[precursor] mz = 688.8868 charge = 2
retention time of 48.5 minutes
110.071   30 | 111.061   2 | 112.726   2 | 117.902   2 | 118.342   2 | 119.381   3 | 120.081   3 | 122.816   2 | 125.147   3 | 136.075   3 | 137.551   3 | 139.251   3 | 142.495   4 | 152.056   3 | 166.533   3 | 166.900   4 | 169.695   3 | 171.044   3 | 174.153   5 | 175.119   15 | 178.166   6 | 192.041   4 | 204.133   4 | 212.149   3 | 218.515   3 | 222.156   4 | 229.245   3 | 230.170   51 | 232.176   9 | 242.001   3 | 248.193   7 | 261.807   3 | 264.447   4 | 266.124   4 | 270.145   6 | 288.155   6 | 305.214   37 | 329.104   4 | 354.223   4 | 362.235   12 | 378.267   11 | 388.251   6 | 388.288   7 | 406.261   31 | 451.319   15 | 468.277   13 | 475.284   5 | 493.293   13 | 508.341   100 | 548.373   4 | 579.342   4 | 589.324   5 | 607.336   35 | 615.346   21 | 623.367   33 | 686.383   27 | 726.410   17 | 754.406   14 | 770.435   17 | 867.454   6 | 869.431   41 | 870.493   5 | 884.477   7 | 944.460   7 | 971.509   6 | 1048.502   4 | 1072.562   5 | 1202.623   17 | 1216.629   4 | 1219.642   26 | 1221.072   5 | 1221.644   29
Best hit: [+304.2071]-TSNFN[+0.9840]GK[+304.2071]
Confidence in the match: 0.99
Modifications: a TMTpro tag on the N-terminus, deamidation on N5 and a TMTpro tag on K7 | Chemical formula: C48[13C]14H99N11[15N]4O19 | Order taken from the database: none
Peak labels: y1+ (451.319); y2+ (508.341); y3+ (623.367); y4+ (770.435); y5+ (884.477); y6+ (971.509); b1+ (406.261); b2+ (493.293); b3+ (607.336); b4+ (754.406); b5+ (869.431); y5-NH3+ (867.454); b2-H2O+ (475.284); b3-H2O+ (589.324); a1+ (378.267); a3+ (579.342); a4+ (726.410); imm(F) (120.081); whole tag (305.214)

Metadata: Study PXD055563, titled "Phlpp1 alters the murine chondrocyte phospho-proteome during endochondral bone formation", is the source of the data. Sample origin: Mus musculus. Sample conditions: material: chondrocytes; extract: total protein (unenriched); fraction: 04. The enzyme used for digestion was trypsin. The peptides were measured on Orbitrap Fusion Lumos.